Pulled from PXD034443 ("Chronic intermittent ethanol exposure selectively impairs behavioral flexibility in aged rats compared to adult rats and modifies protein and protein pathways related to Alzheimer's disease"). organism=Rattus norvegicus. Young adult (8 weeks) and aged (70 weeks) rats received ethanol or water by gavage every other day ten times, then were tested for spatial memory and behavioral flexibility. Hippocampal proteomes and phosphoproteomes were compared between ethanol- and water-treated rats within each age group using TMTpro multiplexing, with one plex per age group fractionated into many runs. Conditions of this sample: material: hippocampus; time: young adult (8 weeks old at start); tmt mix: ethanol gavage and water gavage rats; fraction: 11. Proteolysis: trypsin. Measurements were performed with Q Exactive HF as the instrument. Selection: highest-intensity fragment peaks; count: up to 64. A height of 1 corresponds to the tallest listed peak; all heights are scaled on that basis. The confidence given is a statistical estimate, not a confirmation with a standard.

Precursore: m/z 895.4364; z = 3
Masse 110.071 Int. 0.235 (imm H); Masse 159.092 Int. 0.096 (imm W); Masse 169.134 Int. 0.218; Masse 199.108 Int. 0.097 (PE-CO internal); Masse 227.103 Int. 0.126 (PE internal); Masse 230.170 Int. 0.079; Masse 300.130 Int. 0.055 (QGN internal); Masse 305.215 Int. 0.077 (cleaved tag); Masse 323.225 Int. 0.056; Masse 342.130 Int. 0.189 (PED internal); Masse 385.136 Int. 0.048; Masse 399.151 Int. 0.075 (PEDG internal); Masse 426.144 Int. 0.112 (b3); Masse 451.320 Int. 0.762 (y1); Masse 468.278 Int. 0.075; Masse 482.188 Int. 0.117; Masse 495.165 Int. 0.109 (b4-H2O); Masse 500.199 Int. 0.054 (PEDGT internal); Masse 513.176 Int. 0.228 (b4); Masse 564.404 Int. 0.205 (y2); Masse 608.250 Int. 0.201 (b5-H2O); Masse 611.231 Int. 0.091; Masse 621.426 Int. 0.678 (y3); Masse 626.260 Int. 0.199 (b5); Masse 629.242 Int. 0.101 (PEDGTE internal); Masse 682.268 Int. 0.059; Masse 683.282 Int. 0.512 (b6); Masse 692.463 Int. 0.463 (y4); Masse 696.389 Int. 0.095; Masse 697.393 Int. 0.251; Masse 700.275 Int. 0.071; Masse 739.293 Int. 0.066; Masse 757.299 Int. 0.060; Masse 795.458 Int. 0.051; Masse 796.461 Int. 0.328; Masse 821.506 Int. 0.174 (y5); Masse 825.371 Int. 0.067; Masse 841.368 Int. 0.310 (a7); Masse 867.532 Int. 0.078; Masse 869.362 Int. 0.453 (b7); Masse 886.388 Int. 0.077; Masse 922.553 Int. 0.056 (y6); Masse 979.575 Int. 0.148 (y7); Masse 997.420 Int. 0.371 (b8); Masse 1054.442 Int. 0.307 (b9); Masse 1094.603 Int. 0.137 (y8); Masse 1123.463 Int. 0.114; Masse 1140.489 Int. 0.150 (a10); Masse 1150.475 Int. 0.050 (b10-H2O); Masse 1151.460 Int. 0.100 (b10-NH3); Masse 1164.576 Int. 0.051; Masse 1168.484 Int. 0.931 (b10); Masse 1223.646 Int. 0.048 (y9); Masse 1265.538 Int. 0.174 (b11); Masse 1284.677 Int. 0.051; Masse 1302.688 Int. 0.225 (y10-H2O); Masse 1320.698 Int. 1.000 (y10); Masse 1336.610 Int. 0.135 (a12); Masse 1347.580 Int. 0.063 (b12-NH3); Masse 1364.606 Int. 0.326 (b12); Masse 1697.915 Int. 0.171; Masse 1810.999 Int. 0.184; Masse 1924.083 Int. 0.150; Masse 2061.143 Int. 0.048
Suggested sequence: [+42.0106]-MDHSLGWQGNPVPEDGTEAGIK[+304.2071] - very strong
Mods: acetylation on the N-terminus and a TMTpro tag on K22; Elemental formula: C110[13C]7H179N29[15N]2O39S; Error: +0.0 ppm; Explained intensity: 79%; Bond coverage: 19 of 21; From protein: Septin 4 (Septin4, A0A096MJW0); Position in protein: 1-22; Species: Rattus norvegicus